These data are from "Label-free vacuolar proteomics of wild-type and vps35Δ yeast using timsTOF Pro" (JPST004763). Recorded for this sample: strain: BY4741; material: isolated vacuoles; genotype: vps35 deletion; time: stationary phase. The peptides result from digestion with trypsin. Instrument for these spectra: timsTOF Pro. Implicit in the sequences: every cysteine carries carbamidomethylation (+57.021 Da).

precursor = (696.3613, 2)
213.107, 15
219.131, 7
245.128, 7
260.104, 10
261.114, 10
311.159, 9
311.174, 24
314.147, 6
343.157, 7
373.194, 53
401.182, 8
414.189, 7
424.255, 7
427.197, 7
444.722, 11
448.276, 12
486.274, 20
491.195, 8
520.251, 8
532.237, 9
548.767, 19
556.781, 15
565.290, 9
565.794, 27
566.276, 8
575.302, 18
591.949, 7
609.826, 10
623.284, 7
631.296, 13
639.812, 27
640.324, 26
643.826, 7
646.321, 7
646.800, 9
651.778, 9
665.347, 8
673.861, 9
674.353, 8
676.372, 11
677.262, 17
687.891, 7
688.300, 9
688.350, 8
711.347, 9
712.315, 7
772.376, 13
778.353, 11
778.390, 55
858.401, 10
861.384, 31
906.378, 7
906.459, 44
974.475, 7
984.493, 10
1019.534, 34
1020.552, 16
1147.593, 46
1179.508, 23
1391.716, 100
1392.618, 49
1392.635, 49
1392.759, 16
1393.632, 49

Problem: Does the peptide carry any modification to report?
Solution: No modifications to list.

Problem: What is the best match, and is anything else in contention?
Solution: IMQLQNSESTLK (confidence 0.99)

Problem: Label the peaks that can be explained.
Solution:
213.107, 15 unassigned
219.131, 7 unassigned
245.128, 7 b2
260.104, 10 unassigned
261.114, 10 unassigned
311.159, 9 unassigned
311.174, 24 unassigned
314.147, 6 unassigned
343.157, 7 unassigned
373.194, 53 b3
401.182, 8 unassigned
414.189, 7 unassigned
424.255, 7 unassigned
427.197, 7 unassigned
444.722, 11 y8-H2O^2
448.276, 12 y4
486.274, 20 b4
491.195, 8 unassigned
520.251, 8 unassigned
532.237, 9 unassigned
548.767, 19 unassigned
556.781, 15 unassigned
565.290, 9 y10-H2O^2
565.794, 27 y10-NH3^2
566.276, 8 unassigned
575.302, 18 unassigned
591.949, 7 unassigned
609.826, 10 unassigned
623.284, 7 unassigned
631.296, 13 y11-NH3^2
639.812, 27 y11^2
640.324, 26 unassigned
643.826, 7 unassigned
646.321, 7 unassigned
646.800, 9 unassigned
651.778, 9 unassigned
665.347, 8 unassigned
673.861, 9 unassigned
674.353, 8 unassigned
676.372, 11 unassigned
677.262, 17 unassigned
687.891, 7 unassigned
688.300, 9 unassigned
688.350, 8 unassigned
711.347, 9 b6-NH3
712.315, 7 unassigned
772.376, 13 unassigned
778.353, 11 unassigned
778.390, 55 y7
858.401, 10 unassigned
861.384, 31 unassigned
906.378, 7 unassigned
906.459, 44 y8
974.475, 7 unassigned
984.493, 10 unassigned
1019.534, 34 y9
1020.552, 16 unassigned
1147.593, 46 y10
1179.508, 23 unassigned
1391.716, 100 parent
1392.618, 49 unassigned
1392.635, 49 unassigned
1392.759, 16 unassigned
1393.632, 49 unassigned

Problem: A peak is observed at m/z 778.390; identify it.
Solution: mz=778.390; ion=y7; description=the last 7 residues (NSESTLK), charge 1+

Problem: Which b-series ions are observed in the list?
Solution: b2, b3 and b4.

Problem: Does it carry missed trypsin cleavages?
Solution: Zero.